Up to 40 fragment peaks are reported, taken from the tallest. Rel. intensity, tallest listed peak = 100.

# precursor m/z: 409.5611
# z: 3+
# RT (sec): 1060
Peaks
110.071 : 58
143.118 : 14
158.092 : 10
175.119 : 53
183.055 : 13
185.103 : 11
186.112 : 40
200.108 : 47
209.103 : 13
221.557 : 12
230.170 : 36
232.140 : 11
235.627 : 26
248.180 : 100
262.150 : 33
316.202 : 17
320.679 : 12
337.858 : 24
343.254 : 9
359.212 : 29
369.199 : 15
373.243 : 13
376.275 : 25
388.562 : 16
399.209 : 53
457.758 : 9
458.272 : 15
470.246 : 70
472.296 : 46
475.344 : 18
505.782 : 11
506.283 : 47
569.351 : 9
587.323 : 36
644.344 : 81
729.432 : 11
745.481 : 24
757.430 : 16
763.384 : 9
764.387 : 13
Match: (tmt)-ELDGLAHSR
Posterior probability: 0.99
Modifications: a TMT 6/10/11-plex tag on the N-terminus
Formula: C49[13C]4H88N15[15N]O17
Error: -0.3 ppm
Matched intensity: 57%
Backbone bonds with an ion: 8 of 8
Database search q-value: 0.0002
Stretches of unproven order: none
Fragment matches:
* 644.344 = b4+
* 470.246 = y4+
* 110.071 = Imm-H
* 399.209 = y3+
* 175.119 = y1+
* 200.108 = y3++
* 472.296 = b2+
* 587.323 = b3+
* 230.170 = cleaved tag
* 262.150 = y2+
* 359.212 = b1+
* 235.627 = y4++
* 757.430 = b5+
* 209.103 = int. AH
* 320.679 = y6++
* 729.432 = a5+
* 158.092 = y1-NH3+

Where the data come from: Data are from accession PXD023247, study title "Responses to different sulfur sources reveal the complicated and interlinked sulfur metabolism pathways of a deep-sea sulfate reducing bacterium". Derived from Oceanidesulfovibrio marinus. Sample details: run type: fraction series; strain: CS1; material: cells. The digest was prepared with trypsin. Acquired on Q Exactive Plus with HCD.